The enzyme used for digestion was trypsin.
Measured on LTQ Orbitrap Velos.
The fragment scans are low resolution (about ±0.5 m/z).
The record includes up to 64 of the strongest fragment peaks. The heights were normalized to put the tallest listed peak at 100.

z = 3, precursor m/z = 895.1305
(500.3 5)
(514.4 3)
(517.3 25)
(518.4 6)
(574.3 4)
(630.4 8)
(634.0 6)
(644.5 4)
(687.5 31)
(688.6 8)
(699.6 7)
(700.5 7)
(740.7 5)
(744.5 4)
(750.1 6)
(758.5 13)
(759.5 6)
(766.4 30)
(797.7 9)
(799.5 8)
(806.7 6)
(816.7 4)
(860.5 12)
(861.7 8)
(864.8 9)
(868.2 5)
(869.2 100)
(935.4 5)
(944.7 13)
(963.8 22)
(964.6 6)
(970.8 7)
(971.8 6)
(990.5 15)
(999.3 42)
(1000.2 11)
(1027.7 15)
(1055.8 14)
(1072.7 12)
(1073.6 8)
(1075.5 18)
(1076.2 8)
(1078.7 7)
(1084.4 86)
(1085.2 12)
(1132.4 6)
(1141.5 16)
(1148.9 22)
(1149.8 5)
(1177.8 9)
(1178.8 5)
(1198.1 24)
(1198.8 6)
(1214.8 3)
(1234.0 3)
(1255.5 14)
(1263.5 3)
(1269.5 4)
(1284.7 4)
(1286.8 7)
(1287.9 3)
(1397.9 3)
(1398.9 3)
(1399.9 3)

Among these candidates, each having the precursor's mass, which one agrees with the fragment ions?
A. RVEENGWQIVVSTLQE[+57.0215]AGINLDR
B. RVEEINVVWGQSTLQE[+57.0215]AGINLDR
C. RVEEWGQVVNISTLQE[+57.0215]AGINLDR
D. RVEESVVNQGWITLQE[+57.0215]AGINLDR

The answer is D. Series b and y, matched ions: 24 for A, 23 for B, 23 for C and 26 for D.

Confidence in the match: high
Annotation: b4 (514.4), y4 (517.3), y4 M+1 (518.4), y5 (630.4), y6 (687.5), y6 M+1 (688.6), b12++ (699.6), b13++ (750.1), y7 (758.5), y7 M+1 (759.5), b14-H2O++ (797.7), b7 (799.5), b14++ (806.7), y8 (944.7), b16++ (963.8), b17++ (999.3), b18++ (1027.7), y9 (1072.7), y9 M+1 (1073.6), b19++ (1084.4), b20++ or y20-H2O++ (1141.5), b21++ (1198.1), y21++ (1214.8), b22++ or y22-H2O++ (1255.5), b11 (1284.7), y11 (1286.8), y11 M+1 (1287.9), b12 (1397.9), b12 M+1 (1398.9), y12 (1399.9)